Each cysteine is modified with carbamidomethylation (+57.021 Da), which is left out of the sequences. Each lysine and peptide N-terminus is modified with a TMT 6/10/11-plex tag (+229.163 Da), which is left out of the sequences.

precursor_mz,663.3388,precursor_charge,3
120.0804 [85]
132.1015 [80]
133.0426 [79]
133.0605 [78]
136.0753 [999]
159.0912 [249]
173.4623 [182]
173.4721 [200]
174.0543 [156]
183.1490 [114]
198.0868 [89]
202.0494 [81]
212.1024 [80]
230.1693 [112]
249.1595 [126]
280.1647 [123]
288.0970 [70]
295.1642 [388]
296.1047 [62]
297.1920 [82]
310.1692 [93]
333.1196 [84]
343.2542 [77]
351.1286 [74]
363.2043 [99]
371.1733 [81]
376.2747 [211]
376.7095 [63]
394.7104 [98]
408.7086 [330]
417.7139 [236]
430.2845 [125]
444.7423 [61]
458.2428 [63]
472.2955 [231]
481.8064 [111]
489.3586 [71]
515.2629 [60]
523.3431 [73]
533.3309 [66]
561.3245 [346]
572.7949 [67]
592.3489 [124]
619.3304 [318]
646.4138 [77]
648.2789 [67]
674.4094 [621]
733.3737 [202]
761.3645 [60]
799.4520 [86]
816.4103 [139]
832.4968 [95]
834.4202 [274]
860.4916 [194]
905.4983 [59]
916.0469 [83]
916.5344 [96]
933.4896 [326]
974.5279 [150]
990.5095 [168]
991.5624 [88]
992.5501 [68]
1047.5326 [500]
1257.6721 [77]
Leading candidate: ELM[+15.9949]NTVGGPLCYIYI (0.98)
Modified residues: oxidation on M3
Chemical formula: C87[13C]4H143N18[15N]O26S2
Error: -2.6 ppm
Matched intensity: 41%
Backbone bonds with an ion: 10 of 14
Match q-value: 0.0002
Stretches of unproven order: E1-L2, P9-L10, C11-I13
Interpreted peaks:
120.0804 [85] "?"
132.1015 [80] "y1"
133.0426 [79] "Imm-C(cam)"
133.0605 [78] "?"
136.0753 [999] "Imm-Y"
159.0912 [249] "?"
173.4623 [182] "?"
173.4721 [200] "?"
174.0543 [156] "?"
183.1490 [114] "?"
198.0868 [89] "?"
202.0494 [81] "?"
212.1024 [80] "internal GGP"
230.1693 [112] "tag ion"
249.1595 [126] "?"
280.1647 [123] "?"
288.0970 [70] "?"
295.1642 [388] "y2"
296.1047 [62] "?"
297.1920 [82] "?"
310.1692 [93] "?"
333.1196 [84] "?"
343.2542 [77] "?"
351.1286 [74] "?"
363.2043 [99] "?"
371.1733 [81] "internal PLC"
376.2747 [211] "?"
376.7095 [63] "?"
394.7104 [98] "?"
408.7086 [330] "?"
417.7139 [236] "?"
430.2845 [125] "?"
444.7423 [61] "?"
458.2428 [63] "?"
472.2955 [231] "b2"
481.8064 [111] "?"
489.3586 [71] "?"
515.2629 [60] "?"
523.3431 [73] "?"
533.3309 [66] "?"
561.3245 [346] "?"
572.7949 [67] "?"
592.3489 [124] "?"
619.3304 [318] "b3"
646.4138 [77] "?"
648.2789 [67] "?"
674.4094 [621] "?"
733.3737 [202] "b4"
761.3645 [60] "?"
799.4520 [86] "?"
816.4103 [139] "b5-H2O"
832.4968 [95] "?"
834.4202 [274] "b5"
860.4916 [194] "?"
905.4983 [59] "a6"
916.0469 [83] "?"
916.5344 [96] "?"
933.4896 [326] "b6"
974.5279 [150] "?"
990.5095 [168] "b7"
991.5624 [88] "?"
992.5501 [68] "?"
1047.5326 [500] "b8"
1257.6721 [77] "b10"

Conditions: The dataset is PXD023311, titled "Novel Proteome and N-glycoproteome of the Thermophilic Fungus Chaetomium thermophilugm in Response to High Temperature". organism=Thermochaetoides thermophila. Recorded for this sample: strain: CGMCC 3.17990; material: mycelium; medium: CCM medium; time: 3 days growth; temperature: 30, 50 and 55 °C mixed in one TMT set; fraction: 15. Enzyme: trypsin. Instrument: Q Exactive Plus; fragmentation: HCD.